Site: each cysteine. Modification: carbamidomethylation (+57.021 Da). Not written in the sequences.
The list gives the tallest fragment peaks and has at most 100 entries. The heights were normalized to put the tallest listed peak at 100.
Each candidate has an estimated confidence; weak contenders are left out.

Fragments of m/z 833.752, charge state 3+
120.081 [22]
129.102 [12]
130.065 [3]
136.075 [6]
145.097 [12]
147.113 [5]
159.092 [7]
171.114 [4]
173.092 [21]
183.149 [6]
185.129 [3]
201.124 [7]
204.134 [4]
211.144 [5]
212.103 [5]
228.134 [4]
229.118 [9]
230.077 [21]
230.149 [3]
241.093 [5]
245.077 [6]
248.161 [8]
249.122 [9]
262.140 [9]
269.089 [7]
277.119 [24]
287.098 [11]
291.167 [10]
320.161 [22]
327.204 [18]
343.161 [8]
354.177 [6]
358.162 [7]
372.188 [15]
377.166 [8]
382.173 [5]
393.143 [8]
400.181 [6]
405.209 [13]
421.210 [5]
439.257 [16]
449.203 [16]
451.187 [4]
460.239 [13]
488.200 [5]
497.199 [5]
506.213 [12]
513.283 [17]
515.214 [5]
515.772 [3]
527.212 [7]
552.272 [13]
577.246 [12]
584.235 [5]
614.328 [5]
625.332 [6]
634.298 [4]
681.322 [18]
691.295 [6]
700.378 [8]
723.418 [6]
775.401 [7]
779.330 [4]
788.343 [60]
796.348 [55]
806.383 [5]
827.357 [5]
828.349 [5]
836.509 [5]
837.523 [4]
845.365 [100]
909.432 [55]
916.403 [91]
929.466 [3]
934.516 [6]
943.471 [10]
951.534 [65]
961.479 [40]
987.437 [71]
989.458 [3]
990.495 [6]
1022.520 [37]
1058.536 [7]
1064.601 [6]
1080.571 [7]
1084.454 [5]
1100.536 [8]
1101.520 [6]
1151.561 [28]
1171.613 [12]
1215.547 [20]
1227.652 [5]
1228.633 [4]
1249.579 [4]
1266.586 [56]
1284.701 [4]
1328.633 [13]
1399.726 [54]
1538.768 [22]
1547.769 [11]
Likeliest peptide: TAFEPTKWPILDIAAGPNAEDDK 0.99
Modified residues: none
Elemental formula: C113H171N27O37
Calculated mass: 2498.2329 Da
Matched intensity: 57%
Bonds covered: 19 of 22
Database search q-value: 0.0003
Protein: La-related protein 1-like (LOC113508673, A0A7E5X2W4)
Residues: 534-556
Species: Trichoplusia ni
Residues the ladder does not order: T1-A2, P5-K7
Marked peaks: 845.37 [y8], 916.40 [y9], 987.44 [y10], 788.34 [y7], 1399.73 [b12], 961.48 [b8], 277.12 [internal-FE], 120.08 [immonium F], 1538.77 [y15], 320.16 [b3], 173.09 [b2], 1215.55 [y12], 327.20 [internal-PTK], 513.28 [internal-PTKW], 449.20 [b4], 439.26 [internal-PILD], 1328.63 [y13], 145.10 [a2], 129.10 [y1-H2O], 577.25 [y5], 506.21 [y4], 1171.61 [b10], 943.47 [b8-H2O], 262.14 [y2], 249.12 [internal-FE-CO], 229.12 [internal-LD], 377.17 [y3], 201.12 [internal-LD-CO], 775.40 [b7], 1058.54 [b9], 527.21 [internal-PNAED], 159.09 [immonium W], 723.42 [internal-PTKWPI], 691.30 [y6], 183.15 [internal-PI-CO], 245.08 [internal-ED], 488.20 [y4-H2O], 212.10 [internal-PN], 147.11 [y1], 211.14 [internal-PI], 421.21 [a4], 827.36 [y8-H2O], 1284.70 [b11], 230.15 [internal-TK], 185.13 [internal-IA]

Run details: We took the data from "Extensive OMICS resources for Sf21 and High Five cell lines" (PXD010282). The study covers Spodoptera frugiperda and Trichoplusia ni. Sample conditions: strain: High Five; material: cells; extract: tryptic peptides, high pH reversed-phase prefractionated; method: MaxQuant Andromeda peak list, HCD FTMS. Protease used: trypsin. These are deconvoluted peaks, so an ion of higher charge, the precursor included, can appear at its 1+ m/z.